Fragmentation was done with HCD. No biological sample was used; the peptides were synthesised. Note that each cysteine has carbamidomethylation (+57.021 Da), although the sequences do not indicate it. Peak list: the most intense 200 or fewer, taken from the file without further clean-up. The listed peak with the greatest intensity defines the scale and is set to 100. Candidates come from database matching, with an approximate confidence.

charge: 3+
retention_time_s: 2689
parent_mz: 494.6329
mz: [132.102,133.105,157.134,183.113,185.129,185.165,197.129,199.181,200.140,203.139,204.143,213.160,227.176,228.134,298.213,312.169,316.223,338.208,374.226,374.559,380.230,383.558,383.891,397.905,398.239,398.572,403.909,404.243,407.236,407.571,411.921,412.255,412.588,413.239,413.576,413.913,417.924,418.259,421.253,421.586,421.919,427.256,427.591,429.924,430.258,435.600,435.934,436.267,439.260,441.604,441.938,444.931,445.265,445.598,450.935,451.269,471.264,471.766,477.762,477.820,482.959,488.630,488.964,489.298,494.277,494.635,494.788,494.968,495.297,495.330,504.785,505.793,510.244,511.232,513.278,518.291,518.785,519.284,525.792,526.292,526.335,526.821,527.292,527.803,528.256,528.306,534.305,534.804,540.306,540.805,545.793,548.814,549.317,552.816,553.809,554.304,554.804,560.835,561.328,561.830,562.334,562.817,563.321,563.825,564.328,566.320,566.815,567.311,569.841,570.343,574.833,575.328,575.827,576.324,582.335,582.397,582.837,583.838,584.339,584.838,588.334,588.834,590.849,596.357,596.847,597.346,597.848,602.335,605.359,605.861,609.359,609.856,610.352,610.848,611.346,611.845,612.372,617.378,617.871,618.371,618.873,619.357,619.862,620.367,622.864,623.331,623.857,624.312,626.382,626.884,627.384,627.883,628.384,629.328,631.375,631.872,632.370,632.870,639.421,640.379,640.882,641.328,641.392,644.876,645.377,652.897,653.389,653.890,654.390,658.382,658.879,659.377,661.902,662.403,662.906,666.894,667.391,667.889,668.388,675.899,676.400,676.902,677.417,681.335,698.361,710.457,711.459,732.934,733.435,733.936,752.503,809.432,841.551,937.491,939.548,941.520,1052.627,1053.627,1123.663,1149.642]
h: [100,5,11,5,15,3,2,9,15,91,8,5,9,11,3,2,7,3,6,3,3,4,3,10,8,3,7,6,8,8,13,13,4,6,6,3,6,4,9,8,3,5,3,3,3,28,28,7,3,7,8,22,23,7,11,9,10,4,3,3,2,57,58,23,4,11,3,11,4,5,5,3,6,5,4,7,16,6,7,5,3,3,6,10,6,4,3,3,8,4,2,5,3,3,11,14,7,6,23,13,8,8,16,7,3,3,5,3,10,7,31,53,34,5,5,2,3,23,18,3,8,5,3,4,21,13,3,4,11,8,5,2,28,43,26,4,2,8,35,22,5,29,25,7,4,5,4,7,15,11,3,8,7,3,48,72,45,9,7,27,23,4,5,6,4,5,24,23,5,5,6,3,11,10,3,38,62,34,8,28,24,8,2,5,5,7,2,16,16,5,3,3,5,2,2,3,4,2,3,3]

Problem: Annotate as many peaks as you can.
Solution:
132.102: y1 +L
203.139: y2 +A
316.223: y3 +L
841.551: y8
477.820: y9++ +I
677.417: y12++ +VYH
228.134: b2 +QV
528.256: b4 +YH
698.361: b6 +IG
477.762: b8++ +KQ
527.292: b9++ +V
583.838: b10++ +L
640.379: b11++ +L
675.899: b12++ +A
185.129: y2-H2O
298.213: y3-H2O
510.244: b4-H2O
511.232: b4-NH3
623.331: b5-H2O
624.312: b5-NH3
312.169: b5-H2O++
681.335: b6-NH3
809.432: b7-NH3
937.491: b8-NH3
518.291: b9-H2O++
518.785: b9-NH3++
1149.642: b10-NH3
574.833: b10-H2O++
575.328: b10-NH3++
631.375: b11-H2O++
631.872: b11-NH3++
666.894: b12-H2O++
667.391: b12-NH3++
200.140: a2
488.630: p-H2O+++
494.635: p+++
185.165: internal-VL-CO
199.181: internal-LL-CO
213.160: internal-VL
227.176: internal-LL
436.267: internal-HIGK
133.105: y1 isotope
204.143: y2 isotope
488.964: p-H2O+++ isotope
489.298: p-H2O+++ 2nd isotope
494.968: p+++ isotope
519.284: b9-NH3++ isotope
575.827: b10-NH3++ isotope
576.324: b10-NH3++ 2nd isotope
584.339: b10++ isotope
584.838: b10++ 2nd isotope
632.370: b11-NH3++ isotope
632.870: b11-NH3++ 2nd isotope
640.882: b11++ isotope
667.889: b12-NH3++ isotope
668.388: b12-NH3++ 2nd isotope
676.400: b12++ isotope
676.902: b12++ 2nd isotope

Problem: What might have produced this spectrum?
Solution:
- QVYHIGKQVLLAL - 0.99

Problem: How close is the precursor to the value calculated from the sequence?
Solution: The expected m/z is 494.6328, making the error +0.2 ppm.

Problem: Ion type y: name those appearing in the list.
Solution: y1, y2, y3, y8, y9 and y12.